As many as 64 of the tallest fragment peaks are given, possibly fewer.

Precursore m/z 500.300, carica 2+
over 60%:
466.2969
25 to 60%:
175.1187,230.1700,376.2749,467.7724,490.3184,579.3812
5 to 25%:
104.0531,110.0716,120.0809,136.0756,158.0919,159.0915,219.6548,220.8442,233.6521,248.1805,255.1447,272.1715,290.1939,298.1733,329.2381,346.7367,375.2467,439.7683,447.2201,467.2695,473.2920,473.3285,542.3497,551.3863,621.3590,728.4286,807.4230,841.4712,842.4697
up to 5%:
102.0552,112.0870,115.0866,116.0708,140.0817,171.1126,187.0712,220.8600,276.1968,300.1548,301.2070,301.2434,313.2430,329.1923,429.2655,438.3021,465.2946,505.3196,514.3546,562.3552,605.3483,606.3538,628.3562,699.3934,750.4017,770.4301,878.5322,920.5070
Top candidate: [+229.1629]-AAGLWPR
Certainty: 99%
Could also be: none in contention
Elemental formula: C44[13C]4H75N12[15N]O10
Intensity explained: 24%
Backbone bonds with an ion: 6 of 6
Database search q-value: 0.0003
Measured neutral mass: 998.585 Da
Ions assigned:
m/z 230.1700: cleaved tag
m/z 175.1187: y1+
m/z 255.1447: y2-NH3+
m/z 542.3497: b4+
m/z 159.0915: Imm-W
m/z 728.4286: b5+
m/z 272.1715: y2+
m/z 158.0919: y1-NH3+
m/z 429.2655: b3+
m/z 514.3546: a4+
m/z 112.0870: Imm-R-NH3
m/z 699.3934: y6+
m/z 301.2070: b1+
m/z 628.3562: y5+

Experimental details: The sample derives from Oceanidesulfovibrio marinus. Recorded for this sample: run type: fraction series; strain: CS1; material: cells. Peptides were generated by digestion with trypsin. MS2 spectra: HCD, acquired on Q Exactive Plus.